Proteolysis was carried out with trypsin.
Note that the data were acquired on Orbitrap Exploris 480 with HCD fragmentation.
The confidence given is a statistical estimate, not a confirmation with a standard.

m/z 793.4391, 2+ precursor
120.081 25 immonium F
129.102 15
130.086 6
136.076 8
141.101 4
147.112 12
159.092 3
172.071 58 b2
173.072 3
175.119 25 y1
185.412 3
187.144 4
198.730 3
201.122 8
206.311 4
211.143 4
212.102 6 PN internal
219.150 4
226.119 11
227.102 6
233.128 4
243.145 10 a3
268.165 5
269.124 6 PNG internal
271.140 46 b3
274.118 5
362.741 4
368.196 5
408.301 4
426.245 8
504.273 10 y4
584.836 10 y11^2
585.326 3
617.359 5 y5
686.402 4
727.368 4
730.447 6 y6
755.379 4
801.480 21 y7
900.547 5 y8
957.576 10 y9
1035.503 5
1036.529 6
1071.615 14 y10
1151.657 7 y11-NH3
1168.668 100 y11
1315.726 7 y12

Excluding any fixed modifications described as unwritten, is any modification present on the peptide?
No reportable modification.

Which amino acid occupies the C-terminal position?
R, arginine.

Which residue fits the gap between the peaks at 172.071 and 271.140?
gap=99.069; residue=valine (V); residue mass=99.068

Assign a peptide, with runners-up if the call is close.
GNVFPNGVALITLDR
How sure: 0.99

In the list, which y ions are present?
y1, y4, y5, y6, y7, y8, y9, y10, y11 and y12.

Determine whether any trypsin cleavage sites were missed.
No site was missed.

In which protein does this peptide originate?
3-hydroxyisobutyryl-CoA hydrolase-like protein 3, mitochondrial (At4g13360, Q9T0K7), residues 52 to 66; the same sequence is also encoded elsewhere (other genes: 1).

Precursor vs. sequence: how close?
Expected m/z 793.4385; deviation +0.8 ppm.